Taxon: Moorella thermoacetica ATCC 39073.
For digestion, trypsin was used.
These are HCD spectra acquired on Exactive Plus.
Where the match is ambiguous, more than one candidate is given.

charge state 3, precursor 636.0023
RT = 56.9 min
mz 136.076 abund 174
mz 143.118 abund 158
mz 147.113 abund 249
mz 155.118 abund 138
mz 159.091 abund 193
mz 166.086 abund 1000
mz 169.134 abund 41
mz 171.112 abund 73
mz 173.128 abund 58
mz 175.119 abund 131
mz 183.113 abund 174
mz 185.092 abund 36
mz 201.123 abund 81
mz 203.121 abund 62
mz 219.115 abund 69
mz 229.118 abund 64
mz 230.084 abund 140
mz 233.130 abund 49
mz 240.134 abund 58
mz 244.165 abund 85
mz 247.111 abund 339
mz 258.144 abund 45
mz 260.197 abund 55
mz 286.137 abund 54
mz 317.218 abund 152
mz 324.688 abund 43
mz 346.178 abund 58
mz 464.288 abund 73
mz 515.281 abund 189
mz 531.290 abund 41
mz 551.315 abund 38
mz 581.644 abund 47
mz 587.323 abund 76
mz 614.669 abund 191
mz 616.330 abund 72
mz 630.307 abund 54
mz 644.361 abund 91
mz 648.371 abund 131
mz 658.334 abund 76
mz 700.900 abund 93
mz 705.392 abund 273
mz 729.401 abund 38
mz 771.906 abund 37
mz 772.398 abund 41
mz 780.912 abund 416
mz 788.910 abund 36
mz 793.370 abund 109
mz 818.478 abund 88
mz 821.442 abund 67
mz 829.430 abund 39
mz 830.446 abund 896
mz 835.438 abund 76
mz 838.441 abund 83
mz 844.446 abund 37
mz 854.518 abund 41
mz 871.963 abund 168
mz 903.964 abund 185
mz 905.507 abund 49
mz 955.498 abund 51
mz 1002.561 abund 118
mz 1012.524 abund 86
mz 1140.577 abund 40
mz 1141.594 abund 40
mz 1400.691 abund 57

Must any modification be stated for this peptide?
Yes. The peptide carries the following: oxidation on M2 and carbamidomethylation on C4.

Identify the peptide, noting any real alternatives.
VM(ox)VC(cam)LREPSLGPSFGIK
ID confidence: 99%

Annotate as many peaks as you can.
internal LG-CO 143.118, y1 147.113, internal LG 171.112, internal SL-CO 173.128, b2-CH4SO 183.113, internal PS 185.092, internal SL 201.123, a2 219.115, internal SLG-H2O 240.134, b2 247.111, internal SLG 258.144, y2 260.197, y3 317.218, y6++ 324.688, b3 346.178, y4 464.288, y5 551.315, precursor-CH4SO+++ 614.669, y12++ 644.361, y6 648.371, y13++ 700.900, y7 705.392, y14-H2O++ 771.906, y14-NH3++ 772.398, y14++ 780.912, y8 818.478, y15-H2O++ 821.442, y15++ 830.446, y16-CH4SO++ 871.963, y16++ 903.964, y9 905.507, y10 1002.561

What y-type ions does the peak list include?
y1, y2, y3, y4, y5, y6, y7, y8, y9, y10, y12, y13, y14, y15 and y16.

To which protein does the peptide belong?
Formate--tetrahydrofolate ligase (fhs, Q2RM91), residues 92 to 108; the same sequence is also encoded elsewhere (other genes: 1).